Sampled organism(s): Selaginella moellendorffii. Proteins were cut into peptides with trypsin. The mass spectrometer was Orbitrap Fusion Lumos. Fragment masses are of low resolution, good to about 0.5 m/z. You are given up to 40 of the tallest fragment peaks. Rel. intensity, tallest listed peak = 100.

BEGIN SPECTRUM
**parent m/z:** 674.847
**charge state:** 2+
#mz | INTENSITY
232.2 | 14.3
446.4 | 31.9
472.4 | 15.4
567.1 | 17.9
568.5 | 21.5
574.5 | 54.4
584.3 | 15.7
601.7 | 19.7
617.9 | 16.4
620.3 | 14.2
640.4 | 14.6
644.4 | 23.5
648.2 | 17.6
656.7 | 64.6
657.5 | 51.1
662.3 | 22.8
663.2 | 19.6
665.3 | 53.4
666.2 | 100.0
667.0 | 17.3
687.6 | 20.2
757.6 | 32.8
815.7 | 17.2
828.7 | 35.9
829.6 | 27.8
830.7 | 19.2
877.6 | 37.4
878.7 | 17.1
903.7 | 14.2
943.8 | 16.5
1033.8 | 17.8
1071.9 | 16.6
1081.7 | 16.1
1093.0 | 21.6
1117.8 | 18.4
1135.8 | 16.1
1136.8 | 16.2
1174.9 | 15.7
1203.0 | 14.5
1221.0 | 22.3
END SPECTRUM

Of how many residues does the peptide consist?
A total of 11 residues.

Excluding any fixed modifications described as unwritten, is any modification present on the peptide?
No, none.

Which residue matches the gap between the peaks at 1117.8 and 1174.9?
The gap comes to 57.1. The residue that fits is glycine (G), residue mass 57.0.

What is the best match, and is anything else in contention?
EFEQQIQTIGR
P(correct): 99%

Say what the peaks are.
666.2 precursor-H2O 2+, 574.5 y5, 757.6 b6-H2O, 446.4 y4, 644.4 b5-H2O, 662.3 b5, 687.6 y6, 1117.8 b9, 815.7 y7, 943.8 y8, 1174.9 b10, 472.4 y8 2+, 232.2 y2, 903.7 b7

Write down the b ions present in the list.
b5, b7, b9 and b10.